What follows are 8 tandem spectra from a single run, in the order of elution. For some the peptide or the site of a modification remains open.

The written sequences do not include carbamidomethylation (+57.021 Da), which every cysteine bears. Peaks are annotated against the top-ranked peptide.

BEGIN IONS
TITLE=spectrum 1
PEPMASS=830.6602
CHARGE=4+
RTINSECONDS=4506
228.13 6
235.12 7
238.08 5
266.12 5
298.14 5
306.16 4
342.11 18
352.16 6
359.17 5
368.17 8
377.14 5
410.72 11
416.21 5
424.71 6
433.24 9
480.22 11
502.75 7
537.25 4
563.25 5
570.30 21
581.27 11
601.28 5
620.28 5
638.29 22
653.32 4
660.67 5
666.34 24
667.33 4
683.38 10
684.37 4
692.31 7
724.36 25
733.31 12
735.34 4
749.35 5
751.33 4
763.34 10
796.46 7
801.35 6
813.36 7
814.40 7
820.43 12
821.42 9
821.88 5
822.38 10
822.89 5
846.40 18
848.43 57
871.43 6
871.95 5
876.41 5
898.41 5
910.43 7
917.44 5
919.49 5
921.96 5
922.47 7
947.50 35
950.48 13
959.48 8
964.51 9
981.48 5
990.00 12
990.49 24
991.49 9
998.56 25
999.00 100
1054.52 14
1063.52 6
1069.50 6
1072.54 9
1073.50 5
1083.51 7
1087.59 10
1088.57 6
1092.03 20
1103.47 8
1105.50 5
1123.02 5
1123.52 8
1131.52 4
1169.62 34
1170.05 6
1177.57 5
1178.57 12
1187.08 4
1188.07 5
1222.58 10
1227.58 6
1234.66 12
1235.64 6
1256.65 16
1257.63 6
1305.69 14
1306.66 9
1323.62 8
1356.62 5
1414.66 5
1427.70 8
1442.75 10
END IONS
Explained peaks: 433.24: y4 | 570.30: y5 +H | 683.38: y6 +I | 796.46: y7 +L | 1087.59: y9 +YQ | 1234.66: y10 +F | 1305.69: y11 +A | 1442.75: y12 +H | 871.43: y15++ +NGQ | 921.96: y16++ +T | 950.48: y17++ +G | 999.00: y18++ +P | 666.34: y18+++ | 1063.52: y19++ +E | 1092.03: y20++ +G | 1187.08: y21++ +W(+3.99) | 352.16: b3 +VDH | 480.22: b4 +Q | 581.27: b5 +T | 638.29: b6 +G | 735.34: b7 +P | 368.17: b7++ | 848.43: b8 +I | 424.71: b8++ | 947.50: b9 +V | 1323.62: b12 +W(+3.99)GE | 917.44: b25+++ | 416.21: y4-NH3 | 990.00: y18-H2O++ | 990.49: y18-NH3++ | 1054.52: y19-H2O++ | 1083.51: y20-NH3++ | 1178.57: y21-NH3++ | 1227.58: y22-H2O++ | 563.25: b5-H2O | 620.28: b6-H2O | 359.17: b7-H2O++ | 1177.57: b11-NH3 | 653.32: b12-H2O++ | 820.43: a8 | 266.12: int. HQ | 377.14: int. W(+3.99)GE | 922.47: y16++ M+1
Top hit: VDHQTGPIVW(+3.99)GEPGTNGQHAFYQLIHQGTK - 90%
Modifications: oxidation to kynurenine on W10
Error: -1.6 ppm
Cleavages seen: 21 of 29

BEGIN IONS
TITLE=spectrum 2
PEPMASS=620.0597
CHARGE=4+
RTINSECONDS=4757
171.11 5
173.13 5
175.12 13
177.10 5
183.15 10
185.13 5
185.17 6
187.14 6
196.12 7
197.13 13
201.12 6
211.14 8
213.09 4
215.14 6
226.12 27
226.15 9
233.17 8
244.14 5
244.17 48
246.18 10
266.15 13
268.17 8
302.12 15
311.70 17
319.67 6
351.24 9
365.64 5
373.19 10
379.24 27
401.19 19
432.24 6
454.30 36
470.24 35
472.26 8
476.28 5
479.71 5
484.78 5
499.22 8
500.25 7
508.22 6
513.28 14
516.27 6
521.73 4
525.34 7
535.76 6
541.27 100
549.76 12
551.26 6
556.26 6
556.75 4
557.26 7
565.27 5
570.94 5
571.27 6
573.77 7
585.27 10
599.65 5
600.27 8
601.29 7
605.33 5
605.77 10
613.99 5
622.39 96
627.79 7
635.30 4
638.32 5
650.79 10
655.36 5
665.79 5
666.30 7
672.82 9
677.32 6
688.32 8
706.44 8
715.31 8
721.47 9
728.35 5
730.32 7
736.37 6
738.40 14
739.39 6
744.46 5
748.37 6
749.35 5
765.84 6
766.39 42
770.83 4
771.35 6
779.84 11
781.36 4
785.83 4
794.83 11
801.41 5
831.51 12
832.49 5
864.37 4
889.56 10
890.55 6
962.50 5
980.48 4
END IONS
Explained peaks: 244.17: y2 +PK | 454.30: y4 +PL | 525.34: y5 +A | 622.39: y6 +P | 311.70: y6++ | 721.47: y7 +V | 889.56: y9 +PA | 666.30: y12++ +ME(+52.91)E | 244.14: b2 +RS | 470.24: b4 +PE | 541.27: b5 +A | 319.67: b6++ +P | 766.39: b7 +Q | 962.50: b9 +PV | 730.32: b13++ | 794.83: b14++ +E | 226.15: y2-H2O | 748.37: b7-H2O | 749.35: b7-NH3 | 785.83: b14-H2O++ | 513.28: a5 | 171.11: int. AV | 183.15: int. PL-CO | 185.13: int. IA | 197.13: int. PV | 211.14: int. PL | 226.12: int. PQ | 266.15: int. PAP | 268.17: int. PAV | 379.24: int. PAPL
Top hit: RSPEAPQPVIAMEEPAVPAPLPK, carrying an iron(III) ion in place of three protons (+52.911 Da) at an undetermined site - 90%

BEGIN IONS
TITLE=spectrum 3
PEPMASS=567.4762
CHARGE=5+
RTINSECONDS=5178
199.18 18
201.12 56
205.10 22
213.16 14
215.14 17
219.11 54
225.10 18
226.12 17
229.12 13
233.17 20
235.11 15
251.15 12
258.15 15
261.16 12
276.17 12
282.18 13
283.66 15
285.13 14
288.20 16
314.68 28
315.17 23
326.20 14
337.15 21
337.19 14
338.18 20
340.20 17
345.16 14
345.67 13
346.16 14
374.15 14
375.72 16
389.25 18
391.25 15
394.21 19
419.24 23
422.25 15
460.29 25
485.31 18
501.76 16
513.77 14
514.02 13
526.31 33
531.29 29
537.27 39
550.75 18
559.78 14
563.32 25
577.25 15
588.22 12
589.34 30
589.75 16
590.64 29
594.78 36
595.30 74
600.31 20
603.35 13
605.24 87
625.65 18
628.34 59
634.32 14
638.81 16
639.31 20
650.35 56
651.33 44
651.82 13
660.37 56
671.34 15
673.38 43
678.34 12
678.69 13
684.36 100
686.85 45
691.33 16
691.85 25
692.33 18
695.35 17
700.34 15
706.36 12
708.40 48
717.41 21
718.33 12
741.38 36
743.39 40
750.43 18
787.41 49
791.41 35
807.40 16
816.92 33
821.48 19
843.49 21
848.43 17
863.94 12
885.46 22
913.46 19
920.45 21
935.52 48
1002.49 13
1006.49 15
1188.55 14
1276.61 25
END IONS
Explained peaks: 276.17: y2 +TR | 389.25: y3 +L | 526.31: y4 +H | 673.38: y5 +F | 337.19: y5++ | 843.49: y7 +GI | 422.25: y7++ | 559.78: y9++ +CD | 595.30: y10++ +A | 1276.61: y11 +S | 638.81: y11++ | 695.35: y12++ +I | 807.40: y14++ +SH | 863.94: y15++ +L | 605.24: b7 | 718.33: b8 +L | 588.22: b7-NH3 | 338.18: int. LSH | 639.31: y11++ M+1
Top hit: GAHN(-17.03)GQGLGNAFLSHISACDGIFHLTR - 50% / GAHNGQ(-17.03)GLGNAFLSHISACDGIFHLTR - 20%
Positional isomers that this scan does not fully resolve.

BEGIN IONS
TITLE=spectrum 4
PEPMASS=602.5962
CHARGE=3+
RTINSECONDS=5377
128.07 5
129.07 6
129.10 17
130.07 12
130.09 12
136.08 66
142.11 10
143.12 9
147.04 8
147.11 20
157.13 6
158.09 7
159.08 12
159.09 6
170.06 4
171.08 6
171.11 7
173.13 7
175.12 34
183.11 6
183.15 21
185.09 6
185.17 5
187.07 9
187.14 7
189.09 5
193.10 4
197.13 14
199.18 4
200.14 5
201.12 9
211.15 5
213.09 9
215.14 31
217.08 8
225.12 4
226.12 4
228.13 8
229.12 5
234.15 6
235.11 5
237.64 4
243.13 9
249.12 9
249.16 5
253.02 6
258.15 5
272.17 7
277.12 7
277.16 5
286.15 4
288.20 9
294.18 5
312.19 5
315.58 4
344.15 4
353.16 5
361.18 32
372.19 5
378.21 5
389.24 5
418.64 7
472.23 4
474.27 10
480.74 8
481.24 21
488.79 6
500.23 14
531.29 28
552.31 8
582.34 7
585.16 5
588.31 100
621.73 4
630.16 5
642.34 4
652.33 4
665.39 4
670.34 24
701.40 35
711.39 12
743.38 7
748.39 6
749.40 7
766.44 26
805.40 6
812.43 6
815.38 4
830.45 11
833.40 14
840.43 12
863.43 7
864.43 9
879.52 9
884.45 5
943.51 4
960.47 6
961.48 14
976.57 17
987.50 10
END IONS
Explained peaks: 175.12: y1 +R | 361.18: y3 +GE | 474.27: y4 +L | 237.64: y4++ | 531.29: y5 +G | 588.31: y6 +G | 701.40: y7 +L | 830.45: y8 +E | 158.09: y1-NH3 | 286.15: y2-H2O | 344.15: y3-NH3 | 812.43: y8-H2O | 228.13: int. LGG | 136.08: Y immonium
Top hit: DAFQNAYLELGGLGER with an iron(III) ion in place of three protons (+52.911 Da); the site is not settled - 90%

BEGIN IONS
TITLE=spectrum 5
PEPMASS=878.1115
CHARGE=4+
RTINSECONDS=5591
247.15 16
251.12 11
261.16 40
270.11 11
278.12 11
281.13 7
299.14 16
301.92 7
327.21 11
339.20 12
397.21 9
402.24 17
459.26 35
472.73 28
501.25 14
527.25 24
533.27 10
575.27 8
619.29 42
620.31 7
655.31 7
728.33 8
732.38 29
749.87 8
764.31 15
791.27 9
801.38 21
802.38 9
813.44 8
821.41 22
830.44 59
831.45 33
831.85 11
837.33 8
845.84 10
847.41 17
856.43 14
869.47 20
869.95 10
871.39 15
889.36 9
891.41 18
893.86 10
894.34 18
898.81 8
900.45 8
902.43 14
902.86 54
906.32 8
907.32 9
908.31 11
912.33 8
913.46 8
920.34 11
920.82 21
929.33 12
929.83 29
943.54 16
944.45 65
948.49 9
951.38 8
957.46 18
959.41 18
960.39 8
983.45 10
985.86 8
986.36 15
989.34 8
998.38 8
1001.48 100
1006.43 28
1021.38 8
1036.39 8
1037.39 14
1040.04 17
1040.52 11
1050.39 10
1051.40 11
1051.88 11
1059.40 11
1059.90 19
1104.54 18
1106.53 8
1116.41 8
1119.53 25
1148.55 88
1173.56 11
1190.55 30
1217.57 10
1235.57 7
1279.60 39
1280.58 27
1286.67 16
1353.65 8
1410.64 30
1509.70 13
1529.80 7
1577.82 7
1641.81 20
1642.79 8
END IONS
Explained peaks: 402.24: y4 | 459.26: y5 +G | 619.29: y6 +C | 732.38: y7 +I | 847.41: y8 +D | 944.45: y9 +P | 472.73: y9++ | 1001.48: y10 +G | 501.25: y10++ | 1148.55: y11 +F | 1279.60: y12 +M | 1051.40: y28+++ | 261.16: b2 +LF | 920.82: b16++ | 1059.40: b18++ +YN | 983.45: y10-H2O | 891.41: y16-NH3++ | 912.33: b16-NH3++ | 1050.39: b18-H2O++ | 270.11: int. GPD | 281.13: int. PNS-H2O | 299.14: int. PNS | 527.25: int. PNSLD
Top hit: LFPNSLDQTDMHGDSEYNIMFGPDICGPGTK with an iron(III) ion in place of three protons (+52.911 Da) (unlocalised) - 40%

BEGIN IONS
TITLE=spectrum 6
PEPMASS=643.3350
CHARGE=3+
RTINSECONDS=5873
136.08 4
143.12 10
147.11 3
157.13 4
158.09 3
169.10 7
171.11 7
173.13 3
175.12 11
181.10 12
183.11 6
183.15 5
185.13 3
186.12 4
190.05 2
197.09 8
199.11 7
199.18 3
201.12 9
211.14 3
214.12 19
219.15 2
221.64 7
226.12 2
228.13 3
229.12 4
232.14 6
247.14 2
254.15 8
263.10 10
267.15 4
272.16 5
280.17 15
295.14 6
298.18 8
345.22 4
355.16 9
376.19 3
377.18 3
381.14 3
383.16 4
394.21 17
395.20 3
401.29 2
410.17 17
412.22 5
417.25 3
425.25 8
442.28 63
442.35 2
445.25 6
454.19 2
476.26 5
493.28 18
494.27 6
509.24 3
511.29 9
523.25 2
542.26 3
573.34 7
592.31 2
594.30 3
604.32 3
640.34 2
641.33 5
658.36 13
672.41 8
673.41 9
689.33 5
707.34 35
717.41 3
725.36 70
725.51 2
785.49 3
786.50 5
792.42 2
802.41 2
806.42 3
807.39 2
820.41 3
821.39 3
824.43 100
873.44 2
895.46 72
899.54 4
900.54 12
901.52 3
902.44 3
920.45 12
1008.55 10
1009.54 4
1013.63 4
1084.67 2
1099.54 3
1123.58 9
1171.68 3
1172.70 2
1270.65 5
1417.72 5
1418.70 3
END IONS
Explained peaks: 175.12: y1 +R | 232.14: y2 +G | 345.22: y3 +L | 442.28: y4 +P | 221.64: y4++ | 725.36: y7 +D(-18.01)GE | 824.43: y8 +V | 895.46: y9 +A | 1008.55: y10 +I | 1123.58: y11 +D | 1270.65: y12 +F | 1417.72: y13 +F | 214.12: b2 +VN | 412.22: b4 +PT | 511.29: b5 +V | 658.36: b6 +F | 920.45: b8 +FD | 158.09: y1-NH3 | 425.25: y4-NH3 | 806.42: y8-H2O | 197.09: b2-NH3 | 394.21: b4-H2O | 493.28: b5-H2O | 640.34: b6-H2O | 641.33: b6-NH3 | 902.44: b8-H2O | 186.12: a2 | 143.12: int. AV-CO | 157.13: int. IA-CO | 171.11: int. AV | 173.13: int. TV-CO | 181.10: int. PT-H2O | 183.11: int. TV-H2O | 183.15: int. PL-CO | 185.13: int. IA | 199.11: int. PT | 201.12: int. TV | 211.14: int. PL | 219.15: int. VF-CO | 229.12: int. DI | 247.14: int. VF | 263.10: int. FD | 267.15: int. FF-CO | 280.17: int. PTV-H2O | 295.14: int. FF | 298.18: int. PTV | 381.14: int. D(-18.01)GEP | 383.16: int. VD(-18.01)GE | 410.17: int. FFD | 445.25: int. PTVF | 509.24: int. VFFD | 523.25: int. FFDI | 707.34: int. PTVFFD
Top hit: VNPTVFFDIAVD(-18.01)GEPLGR - 70% / VNPTVFFDIAVDGE(-18.01)PLGR - 15%
Positional isomers that this scan does not fully resolve.

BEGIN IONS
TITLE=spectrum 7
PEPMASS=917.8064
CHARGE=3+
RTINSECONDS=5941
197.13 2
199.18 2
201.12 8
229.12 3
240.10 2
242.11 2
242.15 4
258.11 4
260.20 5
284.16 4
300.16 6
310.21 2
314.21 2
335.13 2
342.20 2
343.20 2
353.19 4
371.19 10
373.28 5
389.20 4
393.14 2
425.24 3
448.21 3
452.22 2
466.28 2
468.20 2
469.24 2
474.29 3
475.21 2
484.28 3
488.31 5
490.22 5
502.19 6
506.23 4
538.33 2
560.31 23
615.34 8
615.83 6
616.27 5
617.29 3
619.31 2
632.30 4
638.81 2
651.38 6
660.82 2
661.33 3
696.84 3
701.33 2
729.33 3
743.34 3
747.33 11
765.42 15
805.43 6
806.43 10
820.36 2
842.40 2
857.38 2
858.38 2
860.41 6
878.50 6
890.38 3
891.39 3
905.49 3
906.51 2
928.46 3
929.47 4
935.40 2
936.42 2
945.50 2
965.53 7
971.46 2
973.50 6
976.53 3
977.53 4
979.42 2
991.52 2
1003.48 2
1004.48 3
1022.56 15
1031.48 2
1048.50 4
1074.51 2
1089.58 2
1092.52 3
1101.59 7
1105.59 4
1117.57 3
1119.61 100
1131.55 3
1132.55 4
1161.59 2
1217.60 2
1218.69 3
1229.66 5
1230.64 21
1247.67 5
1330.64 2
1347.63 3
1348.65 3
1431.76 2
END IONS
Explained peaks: 260.20: y2 +LK | 373.28: y3 +L | 488.31: y4 +D | 651.38: y5 +Y | 765.42: y6 +N | 878.50: y7 +I | 965.53: y8 +S | 1022.56: y9 +G | 1119.61: y10 +P | 560.31: y10++ | 1247.67: y11 +Q | 201.12: b2 +IS | 389.20: b4 +TS | 1092.52: b10 | 1101.59: y10-H2O | 1229.66: y11-H2O | 1230.64: y11-NH3 | 284.16: b3-H2O | 371.19: b4-H2O | 484.28: b5-H2O | 1074.51: b10-H2O | 197.13: int. PV | 229.12: int. ID | 242.11: int. PGS | 242.15: int. IQ | 300.16: int. IDA | 310.21: int. LPV | 342.20: int. LID | 393.14: int. NYD | 469.24: int. PGSIN | 506.23: int. INYD | 632.30: int. PGSINY
Top hit: ISTSLPVLDLIDAIQPGSINYDLLK + an iron(III) ion in place of three protons (+52.911 Da) (site open) - 90%

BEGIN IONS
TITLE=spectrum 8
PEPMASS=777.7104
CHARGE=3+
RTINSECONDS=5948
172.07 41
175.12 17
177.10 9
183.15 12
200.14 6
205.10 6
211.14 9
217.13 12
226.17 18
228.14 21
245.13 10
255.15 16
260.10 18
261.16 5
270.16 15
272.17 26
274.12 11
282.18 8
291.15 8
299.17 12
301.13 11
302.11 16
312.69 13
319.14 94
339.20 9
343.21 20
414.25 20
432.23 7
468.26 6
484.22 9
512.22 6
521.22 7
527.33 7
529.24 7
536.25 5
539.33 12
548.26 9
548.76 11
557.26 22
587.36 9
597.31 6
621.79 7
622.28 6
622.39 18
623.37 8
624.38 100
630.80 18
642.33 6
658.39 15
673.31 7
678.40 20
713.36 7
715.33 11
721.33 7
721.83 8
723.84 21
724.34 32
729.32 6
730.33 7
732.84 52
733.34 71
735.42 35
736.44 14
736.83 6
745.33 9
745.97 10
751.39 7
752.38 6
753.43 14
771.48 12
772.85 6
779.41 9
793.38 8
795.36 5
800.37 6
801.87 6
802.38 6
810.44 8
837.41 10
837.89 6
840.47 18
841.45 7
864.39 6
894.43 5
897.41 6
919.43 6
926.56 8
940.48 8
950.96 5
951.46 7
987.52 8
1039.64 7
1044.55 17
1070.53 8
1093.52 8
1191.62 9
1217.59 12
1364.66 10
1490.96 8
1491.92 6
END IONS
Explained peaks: none
Top hit: no peptide assigned

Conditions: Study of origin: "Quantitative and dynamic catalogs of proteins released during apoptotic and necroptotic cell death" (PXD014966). Derived from Homo sapiens. Experimental condition: time: 1 h; method: label-free. The digest was prepared with trypsin. Fragment ions were generated by HCD.